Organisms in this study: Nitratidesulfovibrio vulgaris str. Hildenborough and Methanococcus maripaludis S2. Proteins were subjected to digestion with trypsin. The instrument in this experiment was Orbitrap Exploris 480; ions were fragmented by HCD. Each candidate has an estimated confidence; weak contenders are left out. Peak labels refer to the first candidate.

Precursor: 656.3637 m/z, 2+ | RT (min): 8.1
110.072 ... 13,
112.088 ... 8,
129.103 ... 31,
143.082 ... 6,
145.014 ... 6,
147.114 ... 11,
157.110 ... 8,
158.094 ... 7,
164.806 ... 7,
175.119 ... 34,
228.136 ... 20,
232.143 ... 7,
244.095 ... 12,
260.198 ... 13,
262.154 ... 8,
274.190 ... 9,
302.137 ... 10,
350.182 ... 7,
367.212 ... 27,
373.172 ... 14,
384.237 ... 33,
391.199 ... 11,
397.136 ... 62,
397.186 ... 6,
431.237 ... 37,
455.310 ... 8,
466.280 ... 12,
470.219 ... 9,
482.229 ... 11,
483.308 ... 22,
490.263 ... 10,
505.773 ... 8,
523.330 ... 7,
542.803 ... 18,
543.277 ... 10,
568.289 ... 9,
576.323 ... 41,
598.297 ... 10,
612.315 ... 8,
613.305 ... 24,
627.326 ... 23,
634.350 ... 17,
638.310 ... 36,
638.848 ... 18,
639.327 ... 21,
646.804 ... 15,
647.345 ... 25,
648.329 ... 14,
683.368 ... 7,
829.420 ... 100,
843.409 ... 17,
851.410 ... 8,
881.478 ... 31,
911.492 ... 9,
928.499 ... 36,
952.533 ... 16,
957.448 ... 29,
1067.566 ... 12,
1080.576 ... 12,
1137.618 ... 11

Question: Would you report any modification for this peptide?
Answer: Nope.

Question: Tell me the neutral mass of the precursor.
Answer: The m/z less the proton mass (1.00728), all multiplied by 2, is 1310.713 Da.

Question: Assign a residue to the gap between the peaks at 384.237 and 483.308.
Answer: Measured gap 99.071 versus residue mass 99.068: a match to valine (V).

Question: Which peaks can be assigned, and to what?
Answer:
175.119,y(1) +R
232.143,y(2) +G
431.237,y(4) +AQ
829.420,y(8)
928.499,y(9) +V
542.803,y(10)++ +R
228.136,b(2) +VQ
384.237,b(3) +R
483.308,b(4) +V
881.478,b(8)
952.533,b(9) +A
1080.576,b(10) +Q
1137.618,b(11) +G
157.110,y(1)-H2O
158.094,y(1)-NH3
1067.566,y(10)-NH3
367.212,b(3)-NH3
466.280,b(4)-NH3
455.310,a(4)
647.345,precursor-H2O++
302.137,int ATE
373.172,int ATEA
112.088,imm. R-NH3

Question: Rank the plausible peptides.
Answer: VQRVPATEAQGR (prob. 99%)
Probable co-eluting peptide: ENINSEHVESR, charge 2, m/z 657.31; its peaks: b(2) 244.095, y(2) 262.154, y(3) 391.199, y(4) 490.263, y(5) 627.326, y(7) 843.409, y(8) 957.448